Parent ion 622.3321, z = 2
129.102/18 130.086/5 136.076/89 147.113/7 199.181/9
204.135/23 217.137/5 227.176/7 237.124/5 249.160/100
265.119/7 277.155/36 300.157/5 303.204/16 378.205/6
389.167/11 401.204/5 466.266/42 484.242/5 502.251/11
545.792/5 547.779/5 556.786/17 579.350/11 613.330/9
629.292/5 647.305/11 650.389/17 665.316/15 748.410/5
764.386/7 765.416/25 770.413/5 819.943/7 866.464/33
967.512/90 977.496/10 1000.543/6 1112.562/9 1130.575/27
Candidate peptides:
1) IYTTDAIYVGK (99%)
Elemental formula: C58H90N12O18
Monoisotopic mass: 1242.6496 Da
Error: +0.0 ppm
Cleavages seen: 10 of 10
Organism: Methanococcus maripaludis
Measured neutral mass: 1242.650 Da
Order not shown by the fragments: none
Ion assignments: y1-H2O 129.102, y1-NH3 130.086, Imm-Y 136.076, y1 147.113, y2 204.135, int. YT-CO 237.124, a2 249.160, int. YT 265.119, b2 277.155, int. DAI 300.157, y3 303.204, b3 378.205, int. TTDA 389.167, int. TDAI 401.204, y4 466.266, y10-H2O 2+ 556.786, y5 579.350, parent-H2O 2+ 613.330, b6-H2O 647.305, y6 650.389, b6 665.316, y7 765.416, y8 866.464, y9 967.512, y10-H2O 1112.562, y10 1130.575

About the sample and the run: Species listed for the study: Nitratidesulfovibrio vulgaris str. Hildenborough and Methanococcus maripaludis S2. Sample conditions: treatment: monoculture; material: whole cells; medium: CCMA medium, anaerobic, 37 °C; time: stationary phase. The digest was prepared with trypsin. Mass spectrometer Orbitrap Exploris 480, fragmentation HCD.